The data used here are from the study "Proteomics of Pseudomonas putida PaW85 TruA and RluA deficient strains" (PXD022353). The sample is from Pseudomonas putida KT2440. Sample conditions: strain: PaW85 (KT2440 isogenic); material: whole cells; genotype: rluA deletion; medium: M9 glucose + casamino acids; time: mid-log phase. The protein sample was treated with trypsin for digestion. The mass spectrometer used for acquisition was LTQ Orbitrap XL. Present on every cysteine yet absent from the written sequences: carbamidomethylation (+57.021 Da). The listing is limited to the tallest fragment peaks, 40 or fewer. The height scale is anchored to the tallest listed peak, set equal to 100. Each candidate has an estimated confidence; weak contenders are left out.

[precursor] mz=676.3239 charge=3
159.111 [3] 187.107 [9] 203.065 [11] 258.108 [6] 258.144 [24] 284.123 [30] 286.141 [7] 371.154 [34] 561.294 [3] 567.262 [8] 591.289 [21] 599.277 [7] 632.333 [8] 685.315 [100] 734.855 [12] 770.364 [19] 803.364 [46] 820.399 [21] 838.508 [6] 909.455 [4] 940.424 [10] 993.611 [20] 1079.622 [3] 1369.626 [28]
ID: DSVSVAVPANFHPDFRDPG
How sure: good, 90%
Modified residues: none; Calculated monoisotopic mass: 2025.9545 Da; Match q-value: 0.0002; Species: Pseudomonas putida; Precursor neutral mass: 2025.950 Da; Stretches of unproven order: D1-S2, V3-V5, P8-F11, P13-D14, F15-G19
Annotation:
- 591.289: y5
- 803.364: y7
- 940.424: y8
- 1369.626: y12
- 685.315: y12^2+
- 734.855: y13^2+
- 770.364: y14^2+
- 203.065: b2
- 284.123: b3-18
- 371.154: b4-18
- 159.111: SV-28 internal
- 187.107: SV internal
- 258.144: SVA internal
- 567.262: PANFH internal